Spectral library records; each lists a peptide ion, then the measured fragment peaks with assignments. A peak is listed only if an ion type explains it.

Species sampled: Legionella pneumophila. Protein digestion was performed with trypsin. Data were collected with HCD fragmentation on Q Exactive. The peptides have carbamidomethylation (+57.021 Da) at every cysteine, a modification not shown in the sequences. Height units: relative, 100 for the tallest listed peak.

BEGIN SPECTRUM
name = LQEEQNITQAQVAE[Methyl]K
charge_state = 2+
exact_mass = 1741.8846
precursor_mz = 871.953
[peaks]
101.07: 9 (imm. Q)
129.10: 10 (y1-H2O)
130.09: 7 (y1-NH3)
147.11: 22 (y1)
214.16: 5 (a2)
225.12: 29 (b2-NH3)
230.11: 7 (int TQ)
240.10: 6 (int QE-H2O)
241.08: 14 (int EE-H2O)
242.15: 83 (b2)
243.11: 6 (int QN)
258.11: 19 (int QE)
259.09: 6 (int EE)
272.16: 13 (y2-H2O)
290.17: 16 (y2)
354.17: 5 (b3-NH3)
361.21: 50 (y3)
369.14: 13 (int QEE-H2O)
371.19: 30 (b3)
387.15: 19 (int QEE)
460.28: 27 (y4)
500.24: 13 (b4)
571.31: 7 (y5-NH3)
588.34: 16 (y5)
628.29: 6 (b5)
659.37: 40 (y6)
725.31: 15 (b6-NH3)
742.34: 10 (b6)
770.40: 7 (y7-NH3)
787.43: 20 (y7)
838.39: 5 (b7-NH3)
855.42: 10 (b7)
888.48: 100 (y8)
1001.56: 25 (y9)
1115.61: 38 (y10)
1226.64: 11 (y11-NH3)
1243.67: 18 (y11)
1372.71: 16 (y12)
1484.73: 5 (y13-NH3)
1501.75: 23 (y13)
END SPECTRUM
Confidence: strong

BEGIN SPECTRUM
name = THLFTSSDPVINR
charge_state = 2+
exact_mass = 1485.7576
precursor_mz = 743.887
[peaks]
110.07: 5 (imm. H)
175.12: 5 (y1)
197.13: 2 (int PV)
211.12: 6 (a2)
221.10: 3 (b2-H2O)
223.16: 2 (int HL-CO)
239.11: 100 (b2)
251.15: 5 (int HL)
289.16: 3 (y2)
334.19: 5 (b3-H2O)
352.20: 68 (b3)
402.25: 2 (y3)
471.27: 3 (a4)
481.26: 2 (b4-H2O)
499.27: 8 (b4)
581.34: 2 (y5-NH3)
582.30: 3 (b5-H2O)
598.37: 79 (y5)
600.31: 3 (b5)
684.36: 1 (y12-H2O++)
693.36: 3 (y12++)
713.39: 3 (y6)
734.88: 1 (precursor-H2O++)
800.43: 6 (y7)
871.39: 2 (b8-H2O)
887.46: 14 (y8)
889.41: 6 (b8)
988.51: 28 (y9)
1117.56: 2 (y10-H2O)
1135.57: 48 (y10)
1230.65: 2 (y11-H2O)
1248.66: 43 (y11)
END SPECTRUM
Confidence: very strong

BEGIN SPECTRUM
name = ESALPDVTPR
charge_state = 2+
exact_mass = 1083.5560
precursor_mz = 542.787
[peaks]
102.06: 3 (a1)
175.12: 3 (y1)
189.09: 3 (a2)
199.07: 8 (b2-H2O)
201.12: 1 (int VT)
213.09: 4 (int PD)
217.08: 4 (b2)
255.15: 4 (y2-NH3)
270.11: 25 (b3-H2O)
272.17: 4 (y2)
288.12: 23 (b3)
312.16: 2 (int PDV)
342.69: 13 (y6++)
373.21: 3 (a4)
373.22: 3 (y3)
383.19: 2 (b4-H2O)
401.20: 1 (b4)
413.20: 2 (int PDVT)
472.29: 24 (y4)
587.32: 7 (y5)
684.37: 100 (y6)
797.45: 6 (y7)
868.49: 6 (y8)
END SPECTRUM
Confidence: very strong